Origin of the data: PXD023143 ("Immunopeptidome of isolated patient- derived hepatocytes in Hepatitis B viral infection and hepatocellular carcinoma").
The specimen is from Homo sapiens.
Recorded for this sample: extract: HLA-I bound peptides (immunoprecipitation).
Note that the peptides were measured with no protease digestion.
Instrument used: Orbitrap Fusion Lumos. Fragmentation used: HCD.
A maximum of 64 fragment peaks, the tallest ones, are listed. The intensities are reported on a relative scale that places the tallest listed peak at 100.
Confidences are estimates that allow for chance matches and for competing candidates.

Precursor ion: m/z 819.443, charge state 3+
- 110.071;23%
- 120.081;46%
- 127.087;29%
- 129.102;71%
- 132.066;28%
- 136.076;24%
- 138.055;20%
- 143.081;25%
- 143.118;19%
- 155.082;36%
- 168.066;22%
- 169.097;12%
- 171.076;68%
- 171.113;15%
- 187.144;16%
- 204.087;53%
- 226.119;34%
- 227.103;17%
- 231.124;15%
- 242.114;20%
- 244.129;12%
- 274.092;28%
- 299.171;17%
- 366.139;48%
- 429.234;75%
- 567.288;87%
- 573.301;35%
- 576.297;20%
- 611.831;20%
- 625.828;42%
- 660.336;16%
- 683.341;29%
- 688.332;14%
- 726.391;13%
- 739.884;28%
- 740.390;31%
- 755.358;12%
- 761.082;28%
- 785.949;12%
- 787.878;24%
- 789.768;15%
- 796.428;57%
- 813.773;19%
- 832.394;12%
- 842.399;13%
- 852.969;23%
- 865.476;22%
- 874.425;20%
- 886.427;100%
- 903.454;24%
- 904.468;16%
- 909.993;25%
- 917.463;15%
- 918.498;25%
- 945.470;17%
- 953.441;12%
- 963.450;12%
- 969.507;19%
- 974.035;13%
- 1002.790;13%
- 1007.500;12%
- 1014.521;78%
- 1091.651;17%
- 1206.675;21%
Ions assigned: {"110.07": "H immonium", "136.08": "Y immonium", "567.29": "b10-H2O^2", "573.30": "b5", "576.30": "b10^2", "625.83": "b11^2", "683.34": "b12^2", "739.88": "b13^2", "740.39": "b13^2 isotope", "785.95": "y14^2", "796.43": "b14^2", "813.77": "parent-NH3^3", "852.97": "b15^2", "865.48": "y8", "886.43": "b8", "909.99": "b16^2", "974.04": "b17^2", "1014.52": "b9", "1091.65": "y10", "1206.68": "y11"}
Putative peptide: SDRTIPTDKHVDLLINKYGLSA (high)
Theoretical neutral mass: 2455.3071 Da
Share of listed intensity explained: 40%
Backbone bonds with an ion: 11 of 21
Organism: Homo sapiens
Precursor neutral mass: 2455.307 Da